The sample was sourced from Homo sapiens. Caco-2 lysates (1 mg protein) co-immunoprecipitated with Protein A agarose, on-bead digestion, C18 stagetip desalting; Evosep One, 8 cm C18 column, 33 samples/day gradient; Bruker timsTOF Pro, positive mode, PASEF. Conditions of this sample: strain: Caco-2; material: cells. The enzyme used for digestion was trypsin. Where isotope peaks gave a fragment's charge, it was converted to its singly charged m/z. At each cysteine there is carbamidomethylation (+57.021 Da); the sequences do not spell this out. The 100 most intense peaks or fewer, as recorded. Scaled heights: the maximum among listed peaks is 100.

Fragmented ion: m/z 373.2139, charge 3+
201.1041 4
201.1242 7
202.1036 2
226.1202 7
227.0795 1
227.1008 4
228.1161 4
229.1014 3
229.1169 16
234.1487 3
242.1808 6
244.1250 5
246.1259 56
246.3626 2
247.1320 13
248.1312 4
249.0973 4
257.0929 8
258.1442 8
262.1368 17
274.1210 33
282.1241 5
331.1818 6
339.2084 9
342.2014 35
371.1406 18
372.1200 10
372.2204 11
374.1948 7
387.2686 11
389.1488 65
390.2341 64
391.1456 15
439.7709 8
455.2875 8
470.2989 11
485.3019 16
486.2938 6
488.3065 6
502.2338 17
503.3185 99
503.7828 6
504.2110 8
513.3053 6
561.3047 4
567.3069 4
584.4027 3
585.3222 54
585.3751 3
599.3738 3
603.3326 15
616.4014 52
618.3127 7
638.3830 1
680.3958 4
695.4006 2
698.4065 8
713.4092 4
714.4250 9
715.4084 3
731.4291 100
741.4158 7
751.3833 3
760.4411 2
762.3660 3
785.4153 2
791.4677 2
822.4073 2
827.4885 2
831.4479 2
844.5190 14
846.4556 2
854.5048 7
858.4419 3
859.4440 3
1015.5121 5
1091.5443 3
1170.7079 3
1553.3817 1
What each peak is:
| m/z | ion |
|---|---|
| 262.1368 | y2 +DK |
| 390.2341 | y3 +K |
| 503.3185 | y4 +L |
| 616.4014 | y5 +I |
| 731.4291 | y6 +D |
| 844.5190 | y7 +L |
| 274.1210 | b2 +IC |
| 502.2338 | b4 +LD |
| 244.1250 | y2-H2O |
| 485.3019 | y4-H2O |
| 486.2938 | y4-NH3 |
| 599.3738 | y5-NH3 |
| 827.4885 | y7-NH3 |
| 246.1259 | a2 |
| 201.1242 | int(LD-CO) |
| 229.1169 | int(LD) |
| 342.2014 | int(LDI) |
| 389.1488 | int(CLD) |
| 455.2875 | int(LDIL) |
| 470.2989 | int(DILK) |
| 247.1320 | a2 isotope |
Top candidate: ICLDILKDK 99%
PTMs: only the fixed ones | Formula: C49H88N12O15S | Calculated monoisotopic mass: 1116.6213 Da | Error: -1.3 ppm | Cleavages seen: 6 of 8 | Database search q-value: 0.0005 | Protein: Ubiquitin-conjugating enzyme E2 N (UBE2N, P61088) | Residues: 86-94 | Taxon: Homo sapiens | Precursor neutral mass: 1116.620 Da | Order taken from the database: I1-C2, D8-K9